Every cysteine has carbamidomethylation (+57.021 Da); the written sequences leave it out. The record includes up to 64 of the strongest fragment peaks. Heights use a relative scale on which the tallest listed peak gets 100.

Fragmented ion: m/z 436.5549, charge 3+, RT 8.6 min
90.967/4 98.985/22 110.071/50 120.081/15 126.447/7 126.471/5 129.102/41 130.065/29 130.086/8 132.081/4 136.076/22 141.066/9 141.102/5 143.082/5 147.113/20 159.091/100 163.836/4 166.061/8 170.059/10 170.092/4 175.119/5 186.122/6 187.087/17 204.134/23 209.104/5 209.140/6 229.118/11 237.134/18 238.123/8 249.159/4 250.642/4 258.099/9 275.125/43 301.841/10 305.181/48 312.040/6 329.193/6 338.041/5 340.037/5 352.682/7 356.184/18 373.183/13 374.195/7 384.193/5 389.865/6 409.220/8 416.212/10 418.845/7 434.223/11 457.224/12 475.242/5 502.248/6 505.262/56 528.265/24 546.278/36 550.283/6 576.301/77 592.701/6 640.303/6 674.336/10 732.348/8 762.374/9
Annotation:
ion	m/z
H immonium	110.071
y1-H2O+	129.102
y1-NH3+	130.086
internal AA	143.082
y1+	147.113
W immonium	159.091
y2-H2O+	186.122
y2+	204.134
y4-NH3++	209.104
internal HV-CO	209.140
b4-H2O++	229.118
internal HV	237.134
b4++	238.123
b2+	275.125
y3+	305.181
b3-H2O+	356.184
y7-NH3++	373.183
b3+	374.195
internal HVTA	409.220
y4-H2O+	416.212
y4+	434.223
b4-H2O+	457.224
b4+	475.242
b9++	502.248
y5+	505.262
b5-H2O+	528.265
b5+	546.278
y6+	576.301
b6+	732.348
y7+	762.374
Rank 1: HHVTAWAAETGK
How sure: almost certain, 99%
Modifications: none
Mass error: +0.8 ppm
Share of listed intensity explained: 72%
Backbone bonds with an ion: 10 of 11
Protein match: PH domain-containing protein (SMACR_00211, A0A8S9A1B3)
Location: 129-140
Organism: Sordaria macrospora
Precursor neutral mass: 1306.643 Da
Cleavage: one end was not made by the enzyme
Residues whose order the peaks leave open: none

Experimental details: Source species: Sordaria macrospora. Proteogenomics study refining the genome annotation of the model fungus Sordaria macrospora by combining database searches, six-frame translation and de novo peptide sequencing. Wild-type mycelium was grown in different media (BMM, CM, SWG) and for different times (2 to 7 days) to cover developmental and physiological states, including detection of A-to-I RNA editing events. Protein digestion was performed with trypsin.